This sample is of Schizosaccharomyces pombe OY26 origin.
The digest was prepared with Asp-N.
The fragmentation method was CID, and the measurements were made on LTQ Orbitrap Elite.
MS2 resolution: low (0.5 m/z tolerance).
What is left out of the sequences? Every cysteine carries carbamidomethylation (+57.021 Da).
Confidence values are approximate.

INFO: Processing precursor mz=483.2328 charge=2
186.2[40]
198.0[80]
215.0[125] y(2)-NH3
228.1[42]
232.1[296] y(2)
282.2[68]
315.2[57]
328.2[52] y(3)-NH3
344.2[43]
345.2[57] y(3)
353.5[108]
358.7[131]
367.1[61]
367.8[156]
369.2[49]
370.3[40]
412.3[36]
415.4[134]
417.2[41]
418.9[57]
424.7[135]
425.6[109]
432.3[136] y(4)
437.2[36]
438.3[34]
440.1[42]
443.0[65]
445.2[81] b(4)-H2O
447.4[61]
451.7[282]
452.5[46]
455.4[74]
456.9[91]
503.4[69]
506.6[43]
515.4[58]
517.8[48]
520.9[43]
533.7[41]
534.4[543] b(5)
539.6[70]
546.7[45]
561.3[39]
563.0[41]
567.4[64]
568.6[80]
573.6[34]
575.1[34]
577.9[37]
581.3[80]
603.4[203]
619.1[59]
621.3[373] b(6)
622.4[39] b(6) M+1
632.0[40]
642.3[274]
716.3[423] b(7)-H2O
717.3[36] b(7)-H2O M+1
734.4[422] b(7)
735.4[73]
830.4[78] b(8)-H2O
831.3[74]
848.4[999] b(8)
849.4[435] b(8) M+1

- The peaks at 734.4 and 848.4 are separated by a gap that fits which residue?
  Peak-to-peak difference 114.0; matches asparagine (N), residue mass 114.0.

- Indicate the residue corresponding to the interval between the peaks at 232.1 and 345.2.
  The gap amounts to 113.1; the matching residue is leucine or isoleucine (L/I) at residue mass 113.1.

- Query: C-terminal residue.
  Residue: valine (V).

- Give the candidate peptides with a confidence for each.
  1) DPSYASINV [0.99]

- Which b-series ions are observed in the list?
  b5, b6, b7 and b8.

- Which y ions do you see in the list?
  y2, y3 and y4.